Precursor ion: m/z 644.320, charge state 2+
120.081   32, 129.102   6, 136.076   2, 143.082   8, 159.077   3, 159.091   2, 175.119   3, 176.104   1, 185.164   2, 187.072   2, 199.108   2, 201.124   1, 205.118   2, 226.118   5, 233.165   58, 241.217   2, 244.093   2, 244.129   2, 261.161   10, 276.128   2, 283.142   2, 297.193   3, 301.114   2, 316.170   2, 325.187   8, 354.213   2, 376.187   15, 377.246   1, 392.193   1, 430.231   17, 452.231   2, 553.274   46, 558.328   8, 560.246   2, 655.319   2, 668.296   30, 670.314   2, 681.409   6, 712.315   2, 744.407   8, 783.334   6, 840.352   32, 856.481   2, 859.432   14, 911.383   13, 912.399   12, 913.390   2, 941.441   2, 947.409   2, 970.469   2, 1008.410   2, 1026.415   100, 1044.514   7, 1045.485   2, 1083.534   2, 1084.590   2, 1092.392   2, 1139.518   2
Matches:
  AATGQDWKPGAVS 99%
Mods: none
Formula: C56H86N16O19
Explained intensity: 16%
Species: Trichoplusia ni
Measured neutral mass: 1286.625 Da
Residues the ladder does not order: G4-Q5, P9-A11, V12-S13
Fragment assignments:
y5 430.231
y8 859.432
y6 558.328
b2 143.082
y7 744.407
y10 1044.514
b3-H2O 226.118
y9-NH3 970.469
b3 244.129
b4-H2O 283.142
y2 205.118
b11 1083.534
b7-H2O 712.315
imm(W) 159.091

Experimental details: The study's record names Spodoptera frugiperda and Trichoplusia ni. The sample: strain: High Five; material: cells; extract: tryptic peptides, high pH reversed-phase prefractionated; method: MaxQuant Andromeda peak list, HCD FTMS. Peptides were generated by digestion with trypsin. Fragments with a clear isotope pattern were recalculated as singly charged ions.